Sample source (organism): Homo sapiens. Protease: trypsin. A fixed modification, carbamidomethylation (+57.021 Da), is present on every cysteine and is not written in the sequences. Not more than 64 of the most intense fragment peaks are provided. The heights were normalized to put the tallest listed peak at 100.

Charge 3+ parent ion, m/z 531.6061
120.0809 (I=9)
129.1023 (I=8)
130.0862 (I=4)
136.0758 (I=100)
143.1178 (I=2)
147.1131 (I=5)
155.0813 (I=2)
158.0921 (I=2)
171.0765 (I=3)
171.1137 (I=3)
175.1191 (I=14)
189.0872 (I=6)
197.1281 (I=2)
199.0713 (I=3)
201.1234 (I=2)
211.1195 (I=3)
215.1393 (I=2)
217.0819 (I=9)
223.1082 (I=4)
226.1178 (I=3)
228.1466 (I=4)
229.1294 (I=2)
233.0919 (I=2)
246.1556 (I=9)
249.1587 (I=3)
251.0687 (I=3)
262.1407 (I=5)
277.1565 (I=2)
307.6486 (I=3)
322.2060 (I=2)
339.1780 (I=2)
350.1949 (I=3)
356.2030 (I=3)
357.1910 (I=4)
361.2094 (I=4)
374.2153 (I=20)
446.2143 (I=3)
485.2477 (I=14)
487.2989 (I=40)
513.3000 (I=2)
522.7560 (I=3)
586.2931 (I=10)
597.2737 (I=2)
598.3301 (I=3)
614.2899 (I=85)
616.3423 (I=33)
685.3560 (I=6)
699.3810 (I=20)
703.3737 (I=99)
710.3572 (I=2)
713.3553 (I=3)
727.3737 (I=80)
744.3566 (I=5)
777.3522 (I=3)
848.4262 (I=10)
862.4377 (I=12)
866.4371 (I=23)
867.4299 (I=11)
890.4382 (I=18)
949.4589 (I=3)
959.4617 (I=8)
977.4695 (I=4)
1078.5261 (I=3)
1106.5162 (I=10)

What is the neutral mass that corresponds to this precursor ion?
Result 1591.796 Da; calc: (m/z − 1.00728) × 3.

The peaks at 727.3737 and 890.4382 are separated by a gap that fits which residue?
The difference is 163.0645, which corresponds to tyrosine (Y), residue mass 163.0633.

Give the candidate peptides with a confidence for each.
ARQEELYSELQAR, probability 99%

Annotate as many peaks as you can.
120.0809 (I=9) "?"
129.1023 (I=8) "?"
130.0862 (I=4) "?"
136.0758 (I=100) "immonium Y"
143.1178 (I=2) "?"
147.1131 (I=5) "?"
155.0813 (I=2) "?"
158.0921 (I=2) "y1-NH3"
171.0765 (I=3) "?"
171.1137 (I=3) "?"
175.1191 (I=14) "y1"
189.0872 (I=6) "int SE-CO"
197.1281 (I=2) "?"
199.0713 (I=3) "int SE-H2O"
201.1234 (I=2) "?"
211.1195 (I=3) "b2-NH3"
215.1393 (I=2) "?"
217.0819 (I=9) "int SE"
223.1082 (I=4) "?"
226.1178 (I=3) "?"
228.1466 (I=4) "b2"
229.1294 (I=2) "y2-NH3"
233.0919 (I=2) "?"
246.1556 (I=9) "y2"
249.1587 (I=3) "int LY-CO"
251.0687 (I=3) "?"
262.1407 (I=5) "?"
277.1565 (I=2) "int LY"
307.6486 (I=3) "b5(2+)"
322.2060 (I=2) "?"
339.1780 (I=2) "b3-NH3"
350.1949 (I=3) "?"
356.2030 (I=3) "b3"
357.1910 (I=4) "y3-NH3"
361.2094 (I=4) "?"
374.2153 (I=20) "y3"
446.2143 (I=3) "?"
485.2477 (I=14) "b4"
487.2989 (I=40) "y4"
513.3000 (I=2) "?"
522.7560 (I=3) "?"
586.2931 (I=10) "a5"
597.2737 (I=2) "?"
598.3301 (I=3) "y5-H2O"
614.2899 (I=85) "b5"
616.3423 (I=33) "y5"
685.3560 (I=6) "?"
699.3810 (I=20) "a6"
703.3737 (I=99) "y6"
710.3572 (I=2) "?"
713.3553 (I=3) "?"
727.3737 (I=80) "b6"
744.3566 (I=5) "?"
777.3522 (I=3) "?"
848.4262 (I=10) "y7-H2O"
862.4377 (I=12) "a7"
866.4371 (I=23) "y7"
867.4299 (I=11) "?"
890.4382 (I=18) "b7"
949.4589 (I=3) "?"
959.4617 (I=8) "b8-H2O"
977.4695 (I=4) "b8"
1078.5261 (I=3) "?"
1106.5162 (I=10) "b9"

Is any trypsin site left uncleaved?
1 found, after R2.

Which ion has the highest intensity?
The identity of the m/z 136.0758 peak is immonium Y: the immonium ion of tyrosine.

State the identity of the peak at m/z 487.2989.
Assignment for m/z 487.2989: y4, i.e. the last 4 residues (LQAR), charge 1+.

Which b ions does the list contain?
b2, b3, b4, b5, b6, b7, b8 and b9.